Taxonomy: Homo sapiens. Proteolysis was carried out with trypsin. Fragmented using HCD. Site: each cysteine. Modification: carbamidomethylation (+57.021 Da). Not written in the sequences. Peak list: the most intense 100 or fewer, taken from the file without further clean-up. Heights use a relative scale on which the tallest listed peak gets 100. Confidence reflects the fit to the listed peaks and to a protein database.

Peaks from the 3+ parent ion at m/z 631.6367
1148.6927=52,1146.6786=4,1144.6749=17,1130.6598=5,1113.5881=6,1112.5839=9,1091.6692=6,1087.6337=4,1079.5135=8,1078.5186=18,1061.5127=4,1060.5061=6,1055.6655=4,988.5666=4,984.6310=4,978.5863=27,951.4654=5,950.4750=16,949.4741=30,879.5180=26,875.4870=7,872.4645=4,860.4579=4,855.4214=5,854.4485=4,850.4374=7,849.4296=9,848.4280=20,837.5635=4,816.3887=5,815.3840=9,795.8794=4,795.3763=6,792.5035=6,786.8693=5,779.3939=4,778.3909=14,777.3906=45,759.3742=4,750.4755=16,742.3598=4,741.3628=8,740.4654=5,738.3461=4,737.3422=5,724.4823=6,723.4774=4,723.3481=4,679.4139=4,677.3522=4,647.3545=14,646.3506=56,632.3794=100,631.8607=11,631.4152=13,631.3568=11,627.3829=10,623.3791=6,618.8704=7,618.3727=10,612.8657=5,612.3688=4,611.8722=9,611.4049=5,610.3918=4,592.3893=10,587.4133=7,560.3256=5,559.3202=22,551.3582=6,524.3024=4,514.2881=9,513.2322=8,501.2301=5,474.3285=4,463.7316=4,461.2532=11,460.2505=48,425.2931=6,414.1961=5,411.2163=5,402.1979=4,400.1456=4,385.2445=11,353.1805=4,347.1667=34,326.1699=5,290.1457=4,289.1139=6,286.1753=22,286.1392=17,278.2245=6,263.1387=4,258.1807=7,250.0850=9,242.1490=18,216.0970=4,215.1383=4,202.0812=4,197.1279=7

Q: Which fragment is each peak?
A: [(290.1457, "y2 +DR"), (347.1667, "y3 +G"), (460.2505, "y4 +I"), (559.3202, "y5 +V"), (646.3506, "y6 +S"), (777.3906, "y7 +M"), (848.4280, "y8 +A"), (949.4741, "y9 +T"), (1078.5186, "y10 +E"), (286.1392, "b2 +[Carbamyl]-EI"), (414.1961, "b3 +Q"), (501.2301, "b4 +S"), (815.3840, "b7 +SNL"), (759.3742, "y7-H2O"), (1060.5061, "y10-H2O"), (795.3763, "y15-H2O(2+)"), (289.1139, "int. SSN"), (402.1979, "int. SSNL"), (461.2532, "y4 13C"), (560.3256, "y5 13C"), (647.3545, "y6 13C"), (778.3909, "y7 13C"), (779.3939, "y7 13C2"), (795.8794, "y15-H2O(2+) 13C"), (816.3887, "b7 13C"), (849.4296, "y8 13C"), (850.4374, "y8 13C2"), (950.4750, "y9 13C"), (1061.5127, "y10-H2O 13C"), (1079.5135, "y10 13C")]

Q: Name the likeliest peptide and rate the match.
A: [Carbamyl]-EIQSSNLETAMSVIGDR
Chance of being right: 99%
Other contenders: n/a

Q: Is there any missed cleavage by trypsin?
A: None present.